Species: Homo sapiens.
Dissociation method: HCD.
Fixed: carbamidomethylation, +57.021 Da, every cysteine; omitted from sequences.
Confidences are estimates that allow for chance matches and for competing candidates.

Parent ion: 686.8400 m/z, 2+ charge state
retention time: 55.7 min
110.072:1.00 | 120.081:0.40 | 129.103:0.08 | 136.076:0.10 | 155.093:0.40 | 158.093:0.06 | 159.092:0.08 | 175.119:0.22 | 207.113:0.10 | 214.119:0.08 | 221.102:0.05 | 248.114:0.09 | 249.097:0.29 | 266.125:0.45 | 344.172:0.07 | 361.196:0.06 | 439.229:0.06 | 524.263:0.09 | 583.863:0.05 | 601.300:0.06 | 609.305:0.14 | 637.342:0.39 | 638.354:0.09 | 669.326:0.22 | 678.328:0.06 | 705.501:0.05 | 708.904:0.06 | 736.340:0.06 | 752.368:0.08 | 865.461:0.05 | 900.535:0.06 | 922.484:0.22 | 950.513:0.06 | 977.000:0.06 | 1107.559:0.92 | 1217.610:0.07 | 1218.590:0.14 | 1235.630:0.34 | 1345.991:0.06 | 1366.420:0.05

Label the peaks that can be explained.
175.12 is y1, 361.20 is y2, 524.26 is y3, 637.34 is y4, 752.37 is y5, 865.46 is y6, 922.48 is y7, 1107.56 is y9, 1235.63 is y10, 266.13 is b2, 736.34 is b7, 158.09 is y1-NH3, 344.17 is y2-NH3, 1217.61 is y10-H2O, 1218.59 is y10-NH3, 609.31 is y10-H2O^2, 248.11 is b2-H2O, 249.10 is b2-NH3, 678.33 is prec-NH3^2, 110.07 is immonium H, 136.08 is immonium Y, 159.09 is immonium W

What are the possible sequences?
HQGQGLDIYWR
Probability: 99%

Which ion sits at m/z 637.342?
The signal at m/z 637.342 is annotated y4: the last 4 residues (IYWR), charge 1+.

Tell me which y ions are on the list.
y1, y2, y3, y4, y5, y6, y7, y9 and y10.